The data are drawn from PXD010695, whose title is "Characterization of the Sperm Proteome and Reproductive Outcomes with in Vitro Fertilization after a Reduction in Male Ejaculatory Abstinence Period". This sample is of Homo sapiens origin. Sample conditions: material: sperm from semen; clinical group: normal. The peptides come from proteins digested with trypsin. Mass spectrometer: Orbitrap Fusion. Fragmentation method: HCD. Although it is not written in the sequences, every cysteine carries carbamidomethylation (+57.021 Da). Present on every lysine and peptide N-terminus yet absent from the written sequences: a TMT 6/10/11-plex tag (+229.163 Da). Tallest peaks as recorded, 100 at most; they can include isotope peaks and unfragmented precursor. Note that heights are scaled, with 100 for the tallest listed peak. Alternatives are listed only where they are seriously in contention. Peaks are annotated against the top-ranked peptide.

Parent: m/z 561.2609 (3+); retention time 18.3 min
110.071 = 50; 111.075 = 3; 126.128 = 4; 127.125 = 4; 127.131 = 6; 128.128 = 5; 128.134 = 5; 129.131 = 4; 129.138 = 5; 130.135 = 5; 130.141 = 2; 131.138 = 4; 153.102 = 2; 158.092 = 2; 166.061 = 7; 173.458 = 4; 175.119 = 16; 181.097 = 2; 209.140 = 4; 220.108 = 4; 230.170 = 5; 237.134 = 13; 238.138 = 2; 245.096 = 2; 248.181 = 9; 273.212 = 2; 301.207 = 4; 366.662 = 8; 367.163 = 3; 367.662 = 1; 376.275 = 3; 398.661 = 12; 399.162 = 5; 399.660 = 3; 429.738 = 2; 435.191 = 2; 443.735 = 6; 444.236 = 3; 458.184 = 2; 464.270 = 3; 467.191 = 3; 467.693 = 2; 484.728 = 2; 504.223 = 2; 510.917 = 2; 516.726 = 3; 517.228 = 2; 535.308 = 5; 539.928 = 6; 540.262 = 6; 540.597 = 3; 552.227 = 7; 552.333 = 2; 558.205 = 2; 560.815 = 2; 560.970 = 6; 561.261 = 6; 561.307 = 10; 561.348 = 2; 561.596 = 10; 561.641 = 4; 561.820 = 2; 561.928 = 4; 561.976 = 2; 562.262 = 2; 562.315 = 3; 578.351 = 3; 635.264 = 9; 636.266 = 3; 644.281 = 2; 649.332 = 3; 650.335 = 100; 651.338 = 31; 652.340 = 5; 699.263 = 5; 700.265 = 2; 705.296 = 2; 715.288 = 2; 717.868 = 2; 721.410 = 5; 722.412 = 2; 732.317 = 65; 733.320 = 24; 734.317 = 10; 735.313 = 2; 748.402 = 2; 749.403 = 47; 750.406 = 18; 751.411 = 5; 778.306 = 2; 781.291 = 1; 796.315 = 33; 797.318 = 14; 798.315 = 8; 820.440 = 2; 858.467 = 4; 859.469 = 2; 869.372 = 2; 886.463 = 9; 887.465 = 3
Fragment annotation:
H immonium: 110.071
H immonium iso1: 111.075
tag reporter: 126.128
tag reporter: 127.125
tag reporter: 127.131
tag reporter: 128.128
tag reporter: 128.134
tag reporter: 129.131
tag reporter: 129.138
tag reporter: 130.135
tag reporter: 130.141
tag reporter: 131.138
y1-NH3: 158.092
y1: 175.119
internal VH-CO: 209.140
whole tag: 230.170
internal VH: 237.134
internal VH iso1: 238.138
internal PM[+15.9949]: 245.096
a1: 273.212
b1: 301.207
y6-CH4SO++: 366.662
y6-CH4SO++ iso1: 367.163
y6-CH4SO++ iso2: 367.662
y6++: 398.661
y6++ iso1: 399.162
y6++ iso2: 399.660
y7-CH4SO++: 435.191
b6++: 443.735
b6++ iso1: 444.236
y7-H2O++: 458.184
b2: 464.270
y7++: 467.191
y7++ iso1: 467.693
y8-CH4SO++: 484.728
y8++: 516.726
y8++ iso1: 517.228
b3: 535.308
precursor-CH4SO+++: 539.928
precursor-CH4SO+++ iso1: 540.262
precursor-CH4SO+++ iso2: 540.597
y4: 552.227
precursor+++: 561.261
precursor+++ iso1: 561.596
precursor+++ iso2: 561.928
precursor+++ iso3: 562.262
y5-CH4SO: 635.264
y5-CH4SO iso1: 636.266
b4: 650.335
b4 iso1: 651.338
b4 iso2: 652.340
y5: 699.263
y5 iso1: 700.265
a5: 721.410
a5 iso1: 722.412
y6-CH4SO: 732.317
y6-CH4SO iso1: 733.320
y6-CH4SO iso2: 734.317
b5: 749.403
b5 iso1: 750.406
b5 iso2: 751.411
y6-H2O: 778.306
y6: 796.315
y6 iso1: 797.318
y6 iso2: 798.315
a6: 858.467
a6 iso1: 859.469
y7-CH4SO: 869.372
b6: 886.463
b6 iso1: 887.465
Leading candidate: AYADVHPM[+15.9949]MMDR
How sure: 70%
Not ruled out: AYADVHPMM[+15.9949]MDR [25%]
The fragments leave the site open.
Protein match: Carboxypeptidase Z (CPZ, Q66K79)
Position in protein: 417-428
Organism: Homo sapiens
Observed mass: 1680.761 Da